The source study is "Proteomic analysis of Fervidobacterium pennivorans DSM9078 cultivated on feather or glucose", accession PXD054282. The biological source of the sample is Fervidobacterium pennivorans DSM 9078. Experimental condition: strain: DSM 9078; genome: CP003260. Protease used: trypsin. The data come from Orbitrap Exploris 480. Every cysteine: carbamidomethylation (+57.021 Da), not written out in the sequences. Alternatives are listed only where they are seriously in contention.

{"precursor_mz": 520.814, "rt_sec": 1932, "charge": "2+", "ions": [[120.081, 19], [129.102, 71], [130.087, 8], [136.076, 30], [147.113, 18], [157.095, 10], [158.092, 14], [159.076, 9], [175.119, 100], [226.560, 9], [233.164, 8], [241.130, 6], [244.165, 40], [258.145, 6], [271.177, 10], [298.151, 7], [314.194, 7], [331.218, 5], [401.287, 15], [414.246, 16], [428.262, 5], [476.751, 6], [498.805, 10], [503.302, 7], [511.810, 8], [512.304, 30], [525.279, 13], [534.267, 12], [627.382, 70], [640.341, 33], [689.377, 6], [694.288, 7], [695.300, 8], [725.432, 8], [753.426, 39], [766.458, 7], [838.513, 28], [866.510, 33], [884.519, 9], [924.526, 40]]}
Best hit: VGTRPEIIR
Match confidence: near certain
Calculated mass: 1039.6138 Da | Cleavages seen: 6 of 8 | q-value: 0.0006 | Source protein: UDP-N-acetylglucosamine 2-epimerase (Ferpe_0106, H9U9S5) | Protein positions: 10-18 | Taxon: Fervidobacterium pennivorans | Precursor neutral mass: 1039.613 Da | Order taken from the database: V1-G2, P5-E6
Identified fragments:
- 175.119: y1
- 401.287: y3
- 627.382: y5
- 314.194: y5++
- 157.095: b2
- 258.145: b3
- 414.246: b4
- 640.341: b6
- 753.426: b7
- 866.510: b8
- 158.092: y1-NH3
- 271.177: y2-NH3
- 766.458: y6-NH3
- 924.526: y8-NH3
- 129.102: a2
- 725.432: a7
- 838.513: a8
- 511.810: precursor-H2O++
- 512.304: precursor-NH3++
- 159.076: internal GT